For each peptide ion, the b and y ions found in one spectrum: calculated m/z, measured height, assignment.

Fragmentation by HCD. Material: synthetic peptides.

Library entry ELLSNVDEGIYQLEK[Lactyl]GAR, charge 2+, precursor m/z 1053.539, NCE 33
175.1190 : 20 = y1
243.1339 : 49 = b2
246.1561 : 3 = y2
303.1775 : 23 = y3
356.2180 : 10 = b3
443.2500 : 5 = b4
503.2936 : 30 = y4
557.2930 : 3 = b5
632.3362 : 24 = y5
656.3614 : 7 = b6
745.4203 : 27 = y6
873.4789 : 33 = y7
900.4309 : 2 = b8
957.4524 : 3 = b9
1036.5422 : 86 = y8
1070.5364 : 2 = b10
1149.6262 : 17 = y9
1206.6477 : 66 = y10
1335.6903 : 40 = y11
1450.7173 : 100 = y12
1549.7856 : 26 = y13
1663.8286 : 20 = y14
1750.8606 : 21 = y15

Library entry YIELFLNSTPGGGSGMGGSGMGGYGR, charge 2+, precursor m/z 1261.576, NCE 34
175.1190 : 4 = y1
232.1404 : 5 = y2
277.1547 : 27 = b2
395.2037 : 2 = y3
406.1973 : 34 = b3
452.2252 : 5 = y4
509.2467 : 10 = y5
519.2813 : 15 = b4
640.2872 : 3 = y6
666.3497 : 9 = b5
697.3086 : 7 = y7
721.3010 : 5 = y17^2
771.8248 : 1 = y18^2
779.4338 : 2 = b6
784.3406 : 4 = y8
841.3621 : 5 = y9
893.4767 : 1 = b7
898.3836 : 12 = y10
980.5088 : 1 = b8
1029.4241 : 4 = y11
1086.4456 : 7 = y12
1173.4775 : 5 = y13
1230.4990 : 7 = y14
1287.5205 : 7 = y15
1344.5420 : 8 = y16
1441.5947 : 100 = y17
1542.6423 : 11 = y18
1629.6744 : 15 = y19
1743.7173 : 17 = y20
1856.8014 : 9 = y21

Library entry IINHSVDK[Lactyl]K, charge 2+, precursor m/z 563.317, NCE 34
147.1128 : 32 = y1
227.1754 : 26 = b2
341.2183 : 5 = b3
347.2289 : 100 = y2
393.2112 : 30 = y6^2
450.2327 : 36 = y7^2
462.2558 : 14 = y3
478.2773 : 5 = b4
506.7747 : 28 = y8^2
561.3243 : 13 = y4
565.3093 : 9 = b5
648.3563 : 59 = y5
664.3777 : 3 = b6
779.4046 : 33 = b7
785.4152 : 56 = y6
899.4581 : 45 = y7
979.5207 : 4 = b8
1012.5422 : 11 = y8

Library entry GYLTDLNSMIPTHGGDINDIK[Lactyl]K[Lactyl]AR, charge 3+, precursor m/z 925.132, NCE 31
175.1190 : 15 = y1
221.0921 : 41 = b2
246.1561 : 9 = y2
334.1761 : 16 = b3
435.2238 : 8 = b4
446.2722 : 13 = y3
550.2507 : 4 = b5
646.3882 : 8 = y4
663.3348 : 3 = b6
734.3812 : 17 = y12^2
759.4723 : 10 = y5
784.9050 : 8 = y13^2
833.4314 : 100 = y14^2
864.4098 : 1 = b8
874.4993 : 13 = y6
889.9734 : 14 = y15^2
950.4489 : 3 = b18^2
955.4937 : 5 = y16^2
988.5422 : 13 = y7
995.4503 : 1 = b9
999.0096 : 18 = y17^2
1056.0311 : 24 = y18^2
1101.6262 : 5 = y8
1108.5343 : 1 = b10
1112.5731 : 14 = y19^2
1170.0867 : 8 = y20^2
1216.6532 : 1 = y9
1220.6105 : 30 = y21^2
1273.6747 : 6 = y10
1330.6962 : 26 = y11
1467.7550 : 8 = y12
1557.7366 : 1 = b15
1665.8555 : 33 = y14
1997.0121 : 1 = y17

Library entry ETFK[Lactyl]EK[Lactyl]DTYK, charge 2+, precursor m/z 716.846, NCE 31
147.1128 : 47 = y1
231.0975 : 19 = b2
310.1761 : 20 = y2
354.1660 : 1 = b5^2
411.2238 : 29 = y3
428.2083 : 10 = y6^2
454.2240 : 1 = b6^2
526.2507 : 29 = y4
528.2664 : 33 = y7^2
562.2613 : 3 = b8^2
578.2820 : 3 = b4
601.8006 : 20 = y8^2
652.3245 : 1 = y9^2
707.3246 : 3 = b5
726.3668 : 48 = y5
855.4094 : 100 = y6
907.4407 : 1 = b6
1055.5255 : 50 = y7
1123.5154 : 1 = b8
1202.5940 : 25 = y8
1303.6416 : 1 = y9

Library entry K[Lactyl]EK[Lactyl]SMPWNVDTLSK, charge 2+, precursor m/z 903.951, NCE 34
147.1128 : 7 = y1
234.1448 : 19 = y2
330.1660 : 39 = b2
347.2289 : 7 = y3
448.2766 : 16 = y4
530.2771 : 43 = y9^2
530.2820 : 43 = b3
563.3035 : 24 = y5
617.3141 : 14 = b4
662.3719 : 10 = y6
748.3546 : 5 = b5
776.4149 : 14 = y7
962.4942 : 9 = y8
1059.5470 : 100 = y9
1190.5874 : 21 = y10
1277.6195 : 28 = y11
1477.7356 : 14 = y12
1606.7781 : 4 = y13

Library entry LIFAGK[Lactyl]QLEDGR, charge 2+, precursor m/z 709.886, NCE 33
175.1190 : 5 = y1
227.1754 : 67 = b2
232.1404 : 54 = y2
347.1674 : 18 = y3
374.2438 : 16 = b3
445.2809 : 3 = b4
459.2380 : 3 = y7^2
476.2100 : 20 = y4
487.7487 : 4 = y8^2
523.2673 : 3 = y9^2
589.2940 : 31 = y5
596.8015 : 6 = y10^2
702.4185 : 1 = b6
717.3526 : 39 = y6
830.4771 : 1 = b7
917.4687 : 17 = y7
974.4902 : 98 = y8
1045.5272 : 77 = y9
1192.5957 : 100 = y10
1305.6797 : 3 = y11

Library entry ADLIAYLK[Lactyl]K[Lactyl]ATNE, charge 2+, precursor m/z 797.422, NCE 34
148.0604 : 8 = y1
187.0713 : 10 = b2
262.1034 : 36 = y2
300.1554 : 100 = b3
363.1510 : 15 = y3
413.2395 : 27 = b4
434.1881 : 5 = y4
484.2766 : 22 = b5
634.3043 : 13 = y5
647.3399 : 22 = b6
760.4240 : 8 = b7
834.4203 : 8 = y6
960.5400 : 6 = b8
1160.6561 : 4 = b9

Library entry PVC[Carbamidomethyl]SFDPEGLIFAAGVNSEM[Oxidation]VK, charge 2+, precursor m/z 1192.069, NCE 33
147.1128 : 21 = y1
197.1284 : 100 = b2
246.1812 : 8 = y2
393.2166 : 20 = y3
609.2913 : 28 = y5
723.3342 : 49 = y6
822.4026 : 13 = y7
839.4294 : 12 = y16^2
879.4241 : 53 = y8
950.4612 : 48 = y9
989.4033 : 18 = b9
1021.4983 : 63 = y10
1168.5667 : 77 = y11
1281.6508 : 42 = y12
1451.7562 : 20 = y14
1677.8517 : 56 = y16

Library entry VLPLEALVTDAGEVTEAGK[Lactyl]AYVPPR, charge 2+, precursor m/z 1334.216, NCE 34
175.1190 : 28 = y1
213.1598 : 6 = b2
272.1717 : 8 = y2
310.2125 : 7 = b3
369.2245 : 100 = y3
468.2929 : 11 = y4
623.3763 : 44 = b6
702.3933 : 16 = y6
736.4603 : 19 = b7
835.5287 : 9 = b8
959.5309 : 17 = y8
1030.5680 : 18 = y9
1159.6106 : 7 = y10
1260.6583 : 26 = y11
1359.7267 : 19 = y12
1488.7693 : 11 = y13
1545.7908 : 31 = y14
1616.8279 : 28 = y15
1731.8549 : 18 = y16
1832.9025 : 40 = y17
1931.9709 : 25 = y18

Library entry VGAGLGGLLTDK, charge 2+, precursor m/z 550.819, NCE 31
147.1128 : 75 = y1
157.0972 : 81 = b2
228.1343 : 21 = b3
262.1397 : 17 = y2
285.1557 : 20 = b4
352.2029 : 3 = y7^2
363.1874 : 15 = y3
398.2398 : 7 = b5
408.7449 : 3 = y8^2
437.2556 : 5 = y9^2
476.2715 : 9 = y4
589.3555 : 4 = y5
625.3668 : 1 = b8
646.3770 : 28 = y6
703.3985 : 100 = y7
816.4825 : 16 = y8
873.5040 : 34 = y9
944.5411 : 46 = y10
954.5255 : 1 = b11
1001.5626 : 31 = y11

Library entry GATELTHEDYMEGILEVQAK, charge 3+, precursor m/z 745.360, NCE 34
129.0659 : 8 = b2
147.1128 : 29 = y1
218.1499 : 24 = y2
230.1135 : 6 = b3
346.2085 : 22 = y3
445.2769 : 34 = y4
574.3195 : 58 = y5
687.4036 : 100 = y6
710.3468 : 6 = b7
800.4876 : 15 = y7
831.3956 : 6 = y14^2
839.3893 : 10 = b8
857.5091 : 39 = y8
895.4011 : 9 = b16^2
954.4163 : 48 = b9
986.5517 : 28 = y9
1044.4832 : 21 = b19^2
1117.4796 : 55 = b10
1117.5922 : 9 = y10
1248.5201 : 16 = b11
1377.5627 : 7 = b12
1434.5842 : 33 = b13